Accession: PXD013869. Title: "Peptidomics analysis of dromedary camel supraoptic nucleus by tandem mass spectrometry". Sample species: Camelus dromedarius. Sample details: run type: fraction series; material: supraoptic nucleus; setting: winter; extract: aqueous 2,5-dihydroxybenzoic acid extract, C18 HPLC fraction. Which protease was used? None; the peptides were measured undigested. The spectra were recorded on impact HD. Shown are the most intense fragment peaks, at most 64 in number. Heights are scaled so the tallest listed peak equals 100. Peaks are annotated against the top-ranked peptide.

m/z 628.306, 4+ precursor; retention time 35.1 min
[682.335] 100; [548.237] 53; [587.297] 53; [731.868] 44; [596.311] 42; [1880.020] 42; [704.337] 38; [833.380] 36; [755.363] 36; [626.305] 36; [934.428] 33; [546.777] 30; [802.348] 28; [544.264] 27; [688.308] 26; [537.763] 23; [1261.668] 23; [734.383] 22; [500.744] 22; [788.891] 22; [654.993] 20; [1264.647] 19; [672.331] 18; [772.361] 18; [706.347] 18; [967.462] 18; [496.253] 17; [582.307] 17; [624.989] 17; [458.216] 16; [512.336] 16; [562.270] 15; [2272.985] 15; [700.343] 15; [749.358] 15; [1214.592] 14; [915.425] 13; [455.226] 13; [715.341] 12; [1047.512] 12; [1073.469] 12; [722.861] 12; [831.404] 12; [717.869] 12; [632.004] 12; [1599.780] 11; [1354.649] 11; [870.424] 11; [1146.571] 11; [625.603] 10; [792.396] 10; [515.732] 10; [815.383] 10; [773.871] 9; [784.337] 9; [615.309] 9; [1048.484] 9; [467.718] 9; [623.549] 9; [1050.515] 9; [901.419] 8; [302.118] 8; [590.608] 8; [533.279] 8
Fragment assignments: 548.237 y5, 704.337 y6, 833.380 y7, 934.428 y8, 467.718 y8++, 792.396 b6, 496.253 b8++, 546.777 b9++, 596.311 b10++, 682.335 b12++, 455.226 b12+++, 731.868 b13++, 788.891 b14++, 654.993 b17+++, 706.347 b19+++, 755.363 b20+++, 515.732 y9-H2O++, 1354.649 y13-CH4SO, 722.861 b13-H2O++, 1050.515 b19-NH3++, 302.118 internal-PGM(+15.99), 458.216 internal-RPGM(+15.99)
Ranking:
  IYSHYKQATVGDVNTERPGM(+15.99)LD: highly likely, 95%
Modified residues: oxidation on M20
Molecular formula: C108H168N30O37S
Calculated monoisotopic mass: 2509.1907 Da
Intensity explained: 45%
Bonds covered: 12 of 21